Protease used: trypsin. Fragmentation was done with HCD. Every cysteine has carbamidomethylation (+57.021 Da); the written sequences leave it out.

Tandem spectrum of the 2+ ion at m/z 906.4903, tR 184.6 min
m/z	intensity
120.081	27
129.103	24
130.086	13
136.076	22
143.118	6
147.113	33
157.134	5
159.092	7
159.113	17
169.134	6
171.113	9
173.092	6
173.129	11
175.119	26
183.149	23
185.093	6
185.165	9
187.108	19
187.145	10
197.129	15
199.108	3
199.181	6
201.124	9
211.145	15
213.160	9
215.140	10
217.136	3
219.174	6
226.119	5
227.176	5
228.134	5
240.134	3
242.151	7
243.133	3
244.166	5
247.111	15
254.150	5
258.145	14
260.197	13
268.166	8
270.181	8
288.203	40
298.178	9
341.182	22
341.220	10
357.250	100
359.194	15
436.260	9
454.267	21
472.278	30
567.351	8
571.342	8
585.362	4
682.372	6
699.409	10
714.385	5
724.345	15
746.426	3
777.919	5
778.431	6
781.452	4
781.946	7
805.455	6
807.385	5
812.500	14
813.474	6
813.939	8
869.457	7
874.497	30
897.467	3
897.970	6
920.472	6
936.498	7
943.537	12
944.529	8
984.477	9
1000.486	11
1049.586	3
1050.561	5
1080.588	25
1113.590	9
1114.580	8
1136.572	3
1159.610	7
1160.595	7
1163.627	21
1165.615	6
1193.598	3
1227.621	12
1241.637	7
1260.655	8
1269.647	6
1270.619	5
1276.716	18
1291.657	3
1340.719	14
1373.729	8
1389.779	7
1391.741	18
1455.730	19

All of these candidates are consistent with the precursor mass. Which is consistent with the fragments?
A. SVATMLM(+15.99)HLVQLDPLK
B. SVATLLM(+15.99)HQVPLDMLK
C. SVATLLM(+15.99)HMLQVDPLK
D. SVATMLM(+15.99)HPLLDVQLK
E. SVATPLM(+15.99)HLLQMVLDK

Choice C (SVATLLM(+15.99)HMLQVDPLK).

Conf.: 99%
Ions assigned: y1-H2O = 129.103, y1-NH3 = 130.086, int VA-CO = 143.118, y1 = 147.113, a2 = 159.113, int VA = 171.113, int AT = 173.092, int PL-CO = 183.149, b2 = 187.108, int TL-CO = 187.145, int TL-H2O = 197.129, int LL-CO = 199.181, int PL = 211.145, int TL = 215.140, int LL = 227.176, int QV = 228.134, b3-H2O = 240.134, int LQ = 242.151, b3 = 258.145, y2 = 260.197, b4-H2O = 341.182, int LQV = 341.220, y3 = 357.250, b4 = 359.194, b5-H2O = 454.267, b5 = 472.278, b6-H2O = 567.351, y5 = 571.342, b6 = 585.362, y6-NH3 = 682.372, y6 = 699.409, b7-H2O = 714.385, y13++ = 777.919, b8-CH4SO = 805.455, y7 = 812.500, b8 = 869.457, prec-CH4SO++ = 874.497, prec-NH3++ = 897.970, b9-CH4SO = 936.498, y8 = 943.537, b9 = 1000.486, b10-CH4SO = 1049.586, y9 = 1080.588, b10 = 1113.590, y10-CH4SO = 1163.627, y10 = 1227.621, b11 = 1241.637, y11-CH4SO = 1276.716, b12 = 1340.719, b13-CH4SO = 1391.741, b13 = 1455.730